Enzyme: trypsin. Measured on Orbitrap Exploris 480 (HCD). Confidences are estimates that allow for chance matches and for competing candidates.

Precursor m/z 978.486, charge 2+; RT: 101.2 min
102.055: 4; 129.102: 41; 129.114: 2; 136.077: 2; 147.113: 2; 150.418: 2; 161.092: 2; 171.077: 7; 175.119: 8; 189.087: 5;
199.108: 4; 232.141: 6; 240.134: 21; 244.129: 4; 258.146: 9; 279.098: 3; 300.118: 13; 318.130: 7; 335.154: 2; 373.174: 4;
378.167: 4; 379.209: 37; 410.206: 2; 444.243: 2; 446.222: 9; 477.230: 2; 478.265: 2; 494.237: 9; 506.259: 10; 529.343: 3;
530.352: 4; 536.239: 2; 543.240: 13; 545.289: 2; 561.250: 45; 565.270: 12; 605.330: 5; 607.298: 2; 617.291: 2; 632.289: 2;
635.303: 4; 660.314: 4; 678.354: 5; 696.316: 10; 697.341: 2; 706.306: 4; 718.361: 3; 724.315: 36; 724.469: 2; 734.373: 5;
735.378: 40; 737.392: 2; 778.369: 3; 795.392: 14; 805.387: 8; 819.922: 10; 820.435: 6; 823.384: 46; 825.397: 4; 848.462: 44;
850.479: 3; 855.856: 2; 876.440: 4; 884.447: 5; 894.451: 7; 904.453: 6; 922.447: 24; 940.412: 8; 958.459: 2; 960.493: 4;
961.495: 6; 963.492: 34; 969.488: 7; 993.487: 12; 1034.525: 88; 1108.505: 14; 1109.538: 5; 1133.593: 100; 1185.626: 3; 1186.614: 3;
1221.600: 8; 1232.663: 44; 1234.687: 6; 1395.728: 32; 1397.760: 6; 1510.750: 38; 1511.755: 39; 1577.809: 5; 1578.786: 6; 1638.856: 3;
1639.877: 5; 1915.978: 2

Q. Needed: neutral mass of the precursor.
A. With 1.00728 as the proton mass, (m/z − 1.00728) × 2 = 1954.957 Da.

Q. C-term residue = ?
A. Arginine [R].

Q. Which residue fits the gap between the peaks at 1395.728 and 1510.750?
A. The distance between the peaks is 115.022, which fits the residue mass of aspartate (D), 115.027.

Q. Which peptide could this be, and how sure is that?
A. STEKDYVVADIGLADFGR
Estimated confidence: 99%
Other candidates: nothing close

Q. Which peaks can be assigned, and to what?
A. 102.06: E immonium, 129.11: R immonium, 136.08: Y immonium, 161.09: a2, 171.08: b2-H2O, 175.12: y1, 189.09: b2, 232.14: y2, 240.13: int EK-H2O, 244.13: int KD, 258.15: int EK, 279.10: int DY, 300.12: b3-H2O, 318.13: b3, 373.17: int EKD, 378.17: int DYV, 379.21: y3, 446.22: b4, 494.24: y4, 506.26: int KDYV, 536.24: int EKDY, 543.24: b5-H2O, 561.25: b5, 565.27: y5, 678.35: y6, 696.32: a6, 706.31: b6-H2O, 718.36: y7-NH3, 724.32: b6, 735.38: y7, 795.39: a7, 819.92: y15++, 823.38: b7, 848.46: y8, 884.45: y16++, 894.45: a8, 922.45: b8, 963.49: y9, 969.49: p-H2O++, 993.49: b9, 1034.53: y10, 1108.51: b10, 1133.59: y11, 1221.60: b11, 1232.66: y12, 1395.73: y13, 1510.75: y14, 1511.76: y14 M+1, 1638.86: y15

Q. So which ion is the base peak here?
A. The peak at m/z 1133.593 comes from y11, that is, the last 11 residues (VADIGLADFGR), charge 1+.

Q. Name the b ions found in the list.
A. b2, b3, b4, b5, b6, b7, b8, b9, b10 and b11.

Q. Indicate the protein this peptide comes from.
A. Adenosylhomocysteinase (ahcY, Q1MNC6, Rhizobium johnstonii), residues 2 to 19; it is shared, with other genes numbering 1.

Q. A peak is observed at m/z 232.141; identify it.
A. m/z 232.141 is due to y2, that is, the last 2 residues (GR), charge 1+.